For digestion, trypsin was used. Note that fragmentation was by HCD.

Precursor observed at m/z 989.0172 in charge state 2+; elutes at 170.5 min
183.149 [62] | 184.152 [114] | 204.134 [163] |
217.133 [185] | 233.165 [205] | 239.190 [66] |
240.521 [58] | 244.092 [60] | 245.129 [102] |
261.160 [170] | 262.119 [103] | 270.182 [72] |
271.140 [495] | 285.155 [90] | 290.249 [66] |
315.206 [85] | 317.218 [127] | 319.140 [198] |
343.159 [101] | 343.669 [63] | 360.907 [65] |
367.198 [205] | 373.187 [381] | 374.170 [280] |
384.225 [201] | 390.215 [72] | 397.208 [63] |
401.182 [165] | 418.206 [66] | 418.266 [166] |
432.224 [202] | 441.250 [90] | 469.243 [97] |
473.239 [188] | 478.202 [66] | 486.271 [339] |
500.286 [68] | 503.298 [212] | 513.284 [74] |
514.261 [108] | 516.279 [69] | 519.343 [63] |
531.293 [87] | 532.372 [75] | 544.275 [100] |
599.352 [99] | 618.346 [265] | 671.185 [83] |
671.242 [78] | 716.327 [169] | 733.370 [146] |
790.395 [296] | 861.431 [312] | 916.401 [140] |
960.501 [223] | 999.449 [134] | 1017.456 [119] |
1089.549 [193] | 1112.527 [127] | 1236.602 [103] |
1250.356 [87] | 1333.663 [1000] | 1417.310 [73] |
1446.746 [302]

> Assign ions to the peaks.
y2 (204.134) | y3 (317.218) | y4 (418.266) | y6 (618.346) | y7 (733.370) | y8 (790.395) | y9 (861.431) | y10 (960.501) | y11 (1089.549) | y12 (1236.602) | y13 (1333.663) | y14 (1446.746) | b2 (261.160) | b4 (432.224) | b5 (531.293) | b5-H2O (513.284) | b5-NH3 (514.261) | a2 (233.165) | a5 (503.298) | int. PF-CO (217.133) | int. AGD (244.092) | int. PF (245.129) | int. FN (262.119) | int. GVL (270.182) | int. NGV (271.140) | int. FNG (319.140) | int. VAGD (343.159) | int. PFE (374.170) | int. NGVL (384.225) | int. FNGV (418.206) | int. PFEV (473.239) | int. PFEVA (544.275)

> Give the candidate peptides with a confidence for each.
- LFNGVLPFEVAGDAETLGK - 99%

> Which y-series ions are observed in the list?
y2, y3, y4, y6, y7, y8, y9, y10, y11, y12, y13 and y14.

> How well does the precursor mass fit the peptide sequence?
Theory gives m/z 989.0200; the error is then -2.9 ppm.

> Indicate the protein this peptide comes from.
RecBCD enzyme subunit RecC (recC, Q8KDI2), residues 501 to 519.